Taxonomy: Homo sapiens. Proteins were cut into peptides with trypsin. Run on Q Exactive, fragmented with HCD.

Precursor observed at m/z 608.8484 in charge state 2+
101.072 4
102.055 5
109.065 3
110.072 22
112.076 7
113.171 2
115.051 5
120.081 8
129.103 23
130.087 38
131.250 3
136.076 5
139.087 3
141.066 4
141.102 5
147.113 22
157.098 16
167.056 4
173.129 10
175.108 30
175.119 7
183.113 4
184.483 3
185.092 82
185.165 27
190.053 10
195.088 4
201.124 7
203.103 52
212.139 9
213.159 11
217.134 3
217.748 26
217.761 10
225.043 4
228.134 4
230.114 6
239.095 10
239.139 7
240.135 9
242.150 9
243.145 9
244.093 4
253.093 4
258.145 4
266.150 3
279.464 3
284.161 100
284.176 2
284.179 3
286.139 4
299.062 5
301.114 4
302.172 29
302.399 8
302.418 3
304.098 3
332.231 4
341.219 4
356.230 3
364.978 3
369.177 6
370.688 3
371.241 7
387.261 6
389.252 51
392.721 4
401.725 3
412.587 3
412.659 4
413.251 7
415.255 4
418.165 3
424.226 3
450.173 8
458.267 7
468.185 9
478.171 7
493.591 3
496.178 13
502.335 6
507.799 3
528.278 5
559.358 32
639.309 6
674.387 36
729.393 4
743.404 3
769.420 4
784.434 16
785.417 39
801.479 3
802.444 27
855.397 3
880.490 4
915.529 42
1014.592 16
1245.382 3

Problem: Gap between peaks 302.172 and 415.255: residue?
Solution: The step is 113.083; leucine or isoleucine (L/I) has residue mass 113.084 and matches it.

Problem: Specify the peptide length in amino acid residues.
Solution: Peptide length = 10 residues.

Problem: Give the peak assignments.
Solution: 147.113 -> y1, 389.252 -> y2, 502.335 -> y3, 559.358 -> y4, 674.387 -> y5, 802.444 -> y6, 401.725 -> y6(2+), 915.529 -> y7, 458.267 -> y7(2+), 1014.592 -> y8, 507.799 -> y8(2+), 203.103 -> b2, 302.172 -> b3, 415.255 -> b4, 129.103 -> y1-18, 130.087 -> y1-17, 371.241 -> y2-18, 784.434 -> y6-18, 785.417 -> y6-17, 392.721 -> y6-18(2+), 185.092 -> b2-18, 284.161 -> b3-18, 175.108 -> a2, 387.261 -> a4, 173.129 -> int TV-28, 183.113 -> int TV-18, 185.165 -> int VI-28, 201.124 -> int TV, 213.159 -> int VI, 242.150 -> int IQ, 244.093 -> int QD, 286.139 -> int DGI, 301.114 -> int QDG, 341.219 -> int VIQ, 356.230 -> int IK(gg), 413.251 -> int GIK(gg), 528.278 -> int DGIK(gg), 101.072 -> imm. Q

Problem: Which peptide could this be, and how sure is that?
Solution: TTVIQDGIK(gg)K
Conf.: 99%
Other candidates: -

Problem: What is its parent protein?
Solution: General transcription factor 3C polypeptide 1 (GTF3C1, Q12789), residues 677 to 686.